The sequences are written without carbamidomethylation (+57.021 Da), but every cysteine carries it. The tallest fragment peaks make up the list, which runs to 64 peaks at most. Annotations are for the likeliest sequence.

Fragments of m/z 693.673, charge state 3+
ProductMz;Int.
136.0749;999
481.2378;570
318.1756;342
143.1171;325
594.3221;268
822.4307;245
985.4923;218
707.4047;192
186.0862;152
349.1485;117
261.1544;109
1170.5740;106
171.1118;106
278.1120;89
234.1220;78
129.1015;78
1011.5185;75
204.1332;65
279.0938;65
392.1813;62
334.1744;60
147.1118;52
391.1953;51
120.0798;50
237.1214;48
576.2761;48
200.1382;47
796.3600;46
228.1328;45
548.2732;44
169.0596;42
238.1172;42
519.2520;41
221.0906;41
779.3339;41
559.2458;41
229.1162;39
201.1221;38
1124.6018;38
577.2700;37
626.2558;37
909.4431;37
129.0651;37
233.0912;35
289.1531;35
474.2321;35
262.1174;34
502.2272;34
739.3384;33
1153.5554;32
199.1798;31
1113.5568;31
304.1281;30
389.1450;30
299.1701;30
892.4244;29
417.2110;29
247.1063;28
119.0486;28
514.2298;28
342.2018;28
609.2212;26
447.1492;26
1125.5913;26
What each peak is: 147.1118 = y(1)+ | 204.1332 = y(2)+ | 261.1544 = y(3)+ | 318.1756 = y(4)+ | 481.2378 = y(5)+ | 594.3221 = y(6)+ | 707.4047 = y(7)+ | 822.4307 = y(8)+ | 985.4923 = y(9)+ | 1113.5568 = y(10)+ | 1170.5740 = y(11)+ | 171.1118 = b(2)+ | 334.1744 = b(3)+ | 391.1953 = b(4)+ | 519.2520 = b(5)+ | 796.3600 = b(7)+ | 909.4431 = b(8)+ | 129.1015 = y(1)-H2O+ | 289.1531 = y(6)-NH3++ | 548.2732 = y(10)-H2O++ | 1153.5554 = y(11)-NH3+ | 502.2272 = b(5)-NH3+ | 779.3339 = b(7)-NH3+ | 143.1171 = a(2)+ | 186.0862 = internal-GQ | 200.1382 = internal-NL-CO | 201.1221 = internal-DL-CO | 221.0906 = internal-YG | 228.1328 = internal-NL | 229.1162 = internal-DL | 278.1120 = internal-YN | 279.0938 = internal-YD | 299.1701 = internal-LGQ | 342.2018 = internal-DLI | 349.1485 = internal-YGQ | 392.1813 = internal-YDL | 136.0749 = imm. Y
Match: GLYGQYNLGQYDLIYGGGK
How sure: 99%
Molecular formula: C96H139N23O29
Monoisotopic mass: 2078.0109 Da
Share of listed intensity explained: 83%
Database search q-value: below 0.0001
Neutral mass: 2077.997 Da

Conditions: Peptides were generated by digestion with trypsin. The fragmentation method was HCD, and the measurements were made on Orbitrap Exploris 480.